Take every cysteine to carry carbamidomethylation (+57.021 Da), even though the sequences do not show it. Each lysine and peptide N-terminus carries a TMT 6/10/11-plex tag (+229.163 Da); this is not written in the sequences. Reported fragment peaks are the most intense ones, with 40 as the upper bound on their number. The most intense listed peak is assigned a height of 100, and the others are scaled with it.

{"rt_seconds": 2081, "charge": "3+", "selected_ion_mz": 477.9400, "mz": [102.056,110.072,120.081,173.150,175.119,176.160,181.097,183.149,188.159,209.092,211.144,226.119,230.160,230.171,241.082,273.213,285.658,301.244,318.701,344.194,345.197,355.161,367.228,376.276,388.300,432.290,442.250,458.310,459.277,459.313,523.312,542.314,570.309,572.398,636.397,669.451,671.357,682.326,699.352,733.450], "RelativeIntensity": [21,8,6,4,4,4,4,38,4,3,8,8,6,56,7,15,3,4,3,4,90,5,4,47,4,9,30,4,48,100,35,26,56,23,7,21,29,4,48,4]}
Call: DPQEPIM[Oxidation]K
How sure: probable
PTMs: oxidation on M7
Monoisotopic mass: 1430.7845 Da
Precursor mass error: +9.5 ppm
Intensity explained: 82%
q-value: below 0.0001
Source protein: Delta-1-pyrroline-5-carboxylate dehydrogenase, mitochondrial (Aldh4a1, Q8CHT0)
Precursor neutral mass: 1430.798 Da
Residues the ladder does not order: none
Peak identities:
102.056	immonium E
183.149	PI-CO internal
211.144	PI internal
226.119	PQ internal
230.171	whole tag
318.701	y3²⁺
345.197	b1
355.161	PQE internal
367.228	y4²⁺
376.276	y1
442.250	b2
459.313	y2-CH4SO
523.312	y2
542.314	a3
570.309	b3
572.398	y3-CH4SO
636.397	y3
669.451	y4-CH4SO
671.357	a4
682.326	b4-NH3
699.352	b4
733.450	y4

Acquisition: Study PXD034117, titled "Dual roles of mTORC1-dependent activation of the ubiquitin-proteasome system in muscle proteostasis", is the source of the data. The sample was obtained from Mus musculus. Conditions of this sample: material: skeletal muscle. Digest: trypsin. Note that the instrument was Q Exactive HF.